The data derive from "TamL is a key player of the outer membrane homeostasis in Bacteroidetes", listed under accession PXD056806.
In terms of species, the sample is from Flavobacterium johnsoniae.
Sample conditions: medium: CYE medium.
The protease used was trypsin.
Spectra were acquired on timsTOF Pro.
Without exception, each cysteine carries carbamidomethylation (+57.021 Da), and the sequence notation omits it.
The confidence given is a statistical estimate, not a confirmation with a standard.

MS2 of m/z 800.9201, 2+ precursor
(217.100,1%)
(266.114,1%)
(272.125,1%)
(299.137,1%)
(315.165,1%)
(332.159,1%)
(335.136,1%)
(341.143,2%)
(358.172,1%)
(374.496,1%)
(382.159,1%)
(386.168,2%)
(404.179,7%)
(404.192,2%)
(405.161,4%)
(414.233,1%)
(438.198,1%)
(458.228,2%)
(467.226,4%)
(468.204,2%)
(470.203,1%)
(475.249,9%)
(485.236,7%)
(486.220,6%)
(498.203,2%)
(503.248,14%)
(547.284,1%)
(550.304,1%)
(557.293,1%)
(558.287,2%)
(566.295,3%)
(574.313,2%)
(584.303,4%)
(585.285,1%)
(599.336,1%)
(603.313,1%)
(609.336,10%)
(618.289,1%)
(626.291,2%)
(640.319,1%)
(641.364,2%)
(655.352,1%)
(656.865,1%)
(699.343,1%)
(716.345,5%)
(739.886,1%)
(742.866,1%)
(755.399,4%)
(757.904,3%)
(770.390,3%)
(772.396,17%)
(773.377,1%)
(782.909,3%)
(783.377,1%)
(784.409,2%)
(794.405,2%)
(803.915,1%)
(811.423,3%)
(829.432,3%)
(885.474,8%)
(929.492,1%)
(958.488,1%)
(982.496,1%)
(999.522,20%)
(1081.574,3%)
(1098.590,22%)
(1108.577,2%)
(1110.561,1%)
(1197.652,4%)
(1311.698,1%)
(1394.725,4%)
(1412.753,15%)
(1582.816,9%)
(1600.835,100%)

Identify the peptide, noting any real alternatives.
1) STTNVVNIYGNYKK 0.99

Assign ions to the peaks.
272.125 is b3-H2O, 315.165 is int(TNV), 335.136 is int(YGN), 386.168 is b4-H2O, 404.179 is b4, 414.233 is int(TNVV), 475.249 is a5, 485.236 is b5-H2O, 486.220 is b5-NH3, 503.248 is b5, 584.303 is b6-H2O, 585.285 is b6-NH3, 599.336 is y10++, 609.336 is y5, 699.343 is b7-NH3, 716.345 is b7, 772.396 is y6, 811.423 is b8-H2O, 829.432 is b8, 885.474 is y7, 982.496 is y8-NH3, 999.522 is y8, 1081.574 is y9-NH3, 1098.590 is y9, 1197.652 is y10, 1311.698 is y11, 1394.725 is y12-H2O, 1412.753 is y12, 1600.835 is parent

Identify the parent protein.
TonB-linked outer membrane protein, SusC/RagA family (SAMN05444388_102376, A0A1M5J463), residues 540 to 553 (other genes whose proteins hold it: 1).

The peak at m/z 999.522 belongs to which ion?
mz=999.522; ion=y8; description=the last 8 residues (NIYGNYKK), charge 1+

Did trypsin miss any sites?
Cleavage was missed after K13, for a total of 1.